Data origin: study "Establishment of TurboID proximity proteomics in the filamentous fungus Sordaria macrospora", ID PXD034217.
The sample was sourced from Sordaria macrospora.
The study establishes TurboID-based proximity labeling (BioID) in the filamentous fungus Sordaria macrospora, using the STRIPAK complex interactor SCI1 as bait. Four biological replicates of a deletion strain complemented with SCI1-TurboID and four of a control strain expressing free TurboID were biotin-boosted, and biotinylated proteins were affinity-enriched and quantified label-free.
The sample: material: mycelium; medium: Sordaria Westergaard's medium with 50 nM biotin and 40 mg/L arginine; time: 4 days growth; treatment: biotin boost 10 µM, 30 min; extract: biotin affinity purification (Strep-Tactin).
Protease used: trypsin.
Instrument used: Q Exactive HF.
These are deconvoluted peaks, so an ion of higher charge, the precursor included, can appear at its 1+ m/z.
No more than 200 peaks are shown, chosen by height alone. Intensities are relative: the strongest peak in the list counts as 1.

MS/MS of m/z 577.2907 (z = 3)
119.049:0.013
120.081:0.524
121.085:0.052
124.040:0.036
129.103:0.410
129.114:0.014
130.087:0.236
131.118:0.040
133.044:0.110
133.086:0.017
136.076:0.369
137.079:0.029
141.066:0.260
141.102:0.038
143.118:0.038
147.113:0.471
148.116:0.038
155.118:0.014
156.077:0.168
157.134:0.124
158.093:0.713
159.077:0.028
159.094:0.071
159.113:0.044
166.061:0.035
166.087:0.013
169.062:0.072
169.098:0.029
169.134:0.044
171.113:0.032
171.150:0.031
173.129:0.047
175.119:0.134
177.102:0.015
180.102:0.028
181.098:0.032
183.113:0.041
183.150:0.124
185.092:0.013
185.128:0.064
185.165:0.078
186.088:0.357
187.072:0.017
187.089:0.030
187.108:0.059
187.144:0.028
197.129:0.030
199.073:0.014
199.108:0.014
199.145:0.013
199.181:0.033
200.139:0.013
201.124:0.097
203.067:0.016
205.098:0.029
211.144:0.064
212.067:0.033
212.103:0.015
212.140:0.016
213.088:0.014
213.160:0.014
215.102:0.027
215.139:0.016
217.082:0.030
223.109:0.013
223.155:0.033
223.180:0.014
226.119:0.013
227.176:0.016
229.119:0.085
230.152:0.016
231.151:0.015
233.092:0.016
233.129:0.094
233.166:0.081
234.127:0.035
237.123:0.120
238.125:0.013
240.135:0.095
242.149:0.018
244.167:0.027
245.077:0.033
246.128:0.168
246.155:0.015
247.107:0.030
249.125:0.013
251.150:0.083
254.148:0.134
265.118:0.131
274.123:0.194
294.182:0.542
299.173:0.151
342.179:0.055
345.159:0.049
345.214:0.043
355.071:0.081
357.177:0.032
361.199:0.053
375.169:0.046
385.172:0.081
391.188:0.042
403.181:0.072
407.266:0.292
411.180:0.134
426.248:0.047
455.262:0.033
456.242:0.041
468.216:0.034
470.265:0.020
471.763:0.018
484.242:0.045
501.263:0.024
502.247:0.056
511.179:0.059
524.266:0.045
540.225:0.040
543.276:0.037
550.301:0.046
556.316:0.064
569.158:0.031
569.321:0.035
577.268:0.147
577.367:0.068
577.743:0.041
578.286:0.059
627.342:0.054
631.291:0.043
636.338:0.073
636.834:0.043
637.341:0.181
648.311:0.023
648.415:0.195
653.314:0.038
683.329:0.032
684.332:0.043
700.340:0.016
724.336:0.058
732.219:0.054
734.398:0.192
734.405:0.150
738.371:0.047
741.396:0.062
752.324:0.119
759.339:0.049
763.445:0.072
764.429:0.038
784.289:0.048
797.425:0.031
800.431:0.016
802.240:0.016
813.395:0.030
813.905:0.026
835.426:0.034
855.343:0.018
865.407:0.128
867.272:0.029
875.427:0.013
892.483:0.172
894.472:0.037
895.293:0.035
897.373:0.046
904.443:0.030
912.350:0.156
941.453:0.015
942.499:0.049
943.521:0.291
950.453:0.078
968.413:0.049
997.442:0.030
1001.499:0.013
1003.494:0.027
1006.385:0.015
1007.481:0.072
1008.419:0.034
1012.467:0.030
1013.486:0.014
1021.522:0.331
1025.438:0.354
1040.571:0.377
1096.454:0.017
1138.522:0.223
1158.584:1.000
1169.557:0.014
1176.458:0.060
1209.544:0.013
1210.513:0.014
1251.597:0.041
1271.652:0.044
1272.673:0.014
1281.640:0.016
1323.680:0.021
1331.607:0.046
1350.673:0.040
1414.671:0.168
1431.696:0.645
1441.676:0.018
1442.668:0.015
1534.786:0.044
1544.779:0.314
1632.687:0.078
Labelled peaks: 147.11 y1+, 294.18 y2+, 407.27 y3+, 648.42 y6+, 763.45 y7+, 892.48 y8+, 1021.52 y9+, 1158.58 y10+, 636.34 y11++, 1431.70 y12+, 1544.78 y13+, 186.09 b2+, 299.17 b3+, 1210.51 b11+, 129.10 y1-H2O+, 130.09 y1-NH3+, 1414.67 y12-NH3+, 169.06 b2-NH3+, 411.18 b7-NH3++, 158.09 a2+, 143.12 GI-CO internal, 157.13 AI-CO internal, 159.08 DA-CO internal, 171.11 GI internal, 185.13 AI internal, 187.07 DA internal, 199.18 IL-CO internal, 217.08 ED-CO internal, 223.16 IH-CO internal, 227.18 IL internal, 242.15 AGI internal, 245.08 ED internal, 246.13 IC[+57.0215]-CO internal, 251.15 IH internal, 274.12 IC[+57.0215] internal, 345.16 AIC[+57.0215] internal, 357.18 DAGI internal, 511.18 HEED internal, 524.27 IC[+57.0215]IH internal, 540.23 C[+57.0215]IHE internal, 120.08 imm(F), 133.04 imm(C(cam)), 121.09 imm(F) iso1, 148.12 y1+ iso1, 159.09 a2+ iso1, 187.09 b2+ iso1
Candidates:
1. NAIC[+57.0215]IHEEDAGILFK | high
Modifications: carbamidomethylation on C4 | Monoisotopic mass: 1728.8505 Da | Share of listed intensity explained: 49% | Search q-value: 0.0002 | Protein: Amine oxidase (SMACR_00731, A0A8S9A3S4) | Observed mass: 1728.850 Da